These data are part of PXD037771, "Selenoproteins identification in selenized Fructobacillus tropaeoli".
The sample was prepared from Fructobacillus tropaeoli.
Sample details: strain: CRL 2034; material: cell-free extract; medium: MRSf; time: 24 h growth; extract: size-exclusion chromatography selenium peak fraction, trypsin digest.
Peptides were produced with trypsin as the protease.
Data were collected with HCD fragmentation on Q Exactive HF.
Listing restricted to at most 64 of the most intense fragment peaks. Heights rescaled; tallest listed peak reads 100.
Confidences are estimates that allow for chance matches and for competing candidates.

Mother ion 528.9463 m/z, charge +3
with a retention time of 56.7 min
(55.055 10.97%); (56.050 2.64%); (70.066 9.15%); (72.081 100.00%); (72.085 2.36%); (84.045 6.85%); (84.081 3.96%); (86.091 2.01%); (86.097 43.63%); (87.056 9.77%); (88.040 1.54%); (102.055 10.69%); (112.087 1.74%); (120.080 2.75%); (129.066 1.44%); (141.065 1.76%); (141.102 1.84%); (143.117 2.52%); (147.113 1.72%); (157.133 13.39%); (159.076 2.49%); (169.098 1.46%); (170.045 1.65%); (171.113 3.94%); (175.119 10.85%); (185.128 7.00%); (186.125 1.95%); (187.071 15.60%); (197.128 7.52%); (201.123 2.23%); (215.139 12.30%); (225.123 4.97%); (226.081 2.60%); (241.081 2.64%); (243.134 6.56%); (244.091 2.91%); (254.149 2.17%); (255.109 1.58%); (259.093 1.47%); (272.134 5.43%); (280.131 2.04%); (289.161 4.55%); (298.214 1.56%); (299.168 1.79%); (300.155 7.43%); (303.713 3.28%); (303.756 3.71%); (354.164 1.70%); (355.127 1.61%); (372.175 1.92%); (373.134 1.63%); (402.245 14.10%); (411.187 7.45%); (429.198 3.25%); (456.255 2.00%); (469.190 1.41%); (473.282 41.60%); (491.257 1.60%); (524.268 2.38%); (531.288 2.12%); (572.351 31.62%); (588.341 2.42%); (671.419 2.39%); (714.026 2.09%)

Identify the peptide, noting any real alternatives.
ELGELEENVVAINR, 99%

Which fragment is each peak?
y1+ = 175.119; y2+ = 289.161; y3+ = 402.245; y4+ = 473.282; y5+ = 572.351; y6+ = 671.419; b2+ = 243.134; b3+ = 300.155; b4+ = 429.198; y2-NH3+ = 272.134; y4-NH3+ = 456.255; b2-H2O+ = 225.123; b4-H2O+ = 411.187; b5-H2O+ = 524.268; a1+ = 102.055; a2+ = 215.139; int(LG-CO) = 143.117; int(AI-CO) = 157.133; int(GE-CO) = 159.076; int(LG) = 171.113; int(AI) = 185.128; int(GE) = 187.071; int(EN-H2O) = 226.081; int(EE-H2O) = 241.081; int(EN) = 244.091; int(EE) = 259.093; int(AIN) = 299.168; int(ELE-H2O) = 354.164; int(EEN-H2O) = 355.127; int(ELE) = 372.175; int(EEN) = 373.134; imm V = 72.081; imm E-H2O = 84.045; imm L/I = 86.097; imm N = 87.056; imm R-NH3 = 112.087

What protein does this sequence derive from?
Small ribosomal subunit protein uS5 (rpsE, A0ABM9MYD2), residues 9 to 22.

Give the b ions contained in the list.
b2, b3 and b4.

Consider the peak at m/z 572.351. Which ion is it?
m/z 572.351, ion y5+, the last 5 residues (VAINR), charge 1+.